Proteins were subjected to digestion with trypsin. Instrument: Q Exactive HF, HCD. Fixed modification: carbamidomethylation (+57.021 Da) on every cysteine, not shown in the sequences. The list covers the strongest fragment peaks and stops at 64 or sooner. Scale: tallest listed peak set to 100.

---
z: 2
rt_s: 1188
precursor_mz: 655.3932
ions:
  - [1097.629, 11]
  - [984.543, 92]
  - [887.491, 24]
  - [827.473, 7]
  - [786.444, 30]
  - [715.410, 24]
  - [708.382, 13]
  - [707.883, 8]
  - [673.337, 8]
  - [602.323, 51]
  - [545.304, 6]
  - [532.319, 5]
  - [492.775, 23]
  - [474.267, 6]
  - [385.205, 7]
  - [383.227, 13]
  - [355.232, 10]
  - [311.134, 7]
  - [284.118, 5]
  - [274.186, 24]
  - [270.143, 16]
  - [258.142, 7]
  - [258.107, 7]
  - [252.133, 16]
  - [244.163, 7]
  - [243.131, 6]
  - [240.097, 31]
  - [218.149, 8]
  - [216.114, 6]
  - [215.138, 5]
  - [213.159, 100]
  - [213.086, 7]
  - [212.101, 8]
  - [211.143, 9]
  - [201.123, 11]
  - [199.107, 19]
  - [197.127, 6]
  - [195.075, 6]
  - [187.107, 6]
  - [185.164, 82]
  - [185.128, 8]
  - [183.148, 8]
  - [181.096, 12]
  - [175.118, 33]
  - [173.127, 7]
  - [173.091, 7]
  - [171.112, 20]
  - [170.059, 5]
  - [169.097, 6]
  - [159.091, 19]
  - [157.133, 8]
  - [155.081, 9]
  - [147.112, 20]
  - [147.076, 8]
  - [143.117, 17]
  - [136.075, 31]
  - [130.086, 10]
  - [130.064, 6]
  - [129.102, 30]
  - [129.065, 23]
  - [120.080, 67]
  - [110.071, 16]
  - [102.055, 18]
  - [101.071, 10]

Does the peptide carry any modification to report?
No.

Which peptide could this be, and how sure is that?
1. LVLPTAIGAAEVR, very strong

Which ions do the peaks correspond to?
213.159 b2; 984.543 y10; 185.164 a2; 602.323 y6; 175.118 y1; 786.444 y8; 715.410 y7; 887.491 y9; 274.186 y2; 492.775 y10 2+; 129.065 internal GA; 171.112 internal IG; 199.107 internal PT; 102.055 imm(E); 143.117 internal IG-CO; 270.143 internal PTA; 252.133 internal PTA-H2O; 383.227 internal LPTA; 181.096 internal PT-H2O; 1097.629 y11; 101.071 internal GA-CO; 211.143 internal LP; 155.081 internal TA-H2O; 183.148 internal LP-CO; 185.128 internal AI; 157.133 internal AI-CO; 173.091 internal TA; 474.267 y4; 545.304 y5

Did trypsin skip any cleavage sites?
No site was missed.

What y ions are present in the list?
y1, y2, y4, y5, y6, y7, y8, y9, y10 and y11.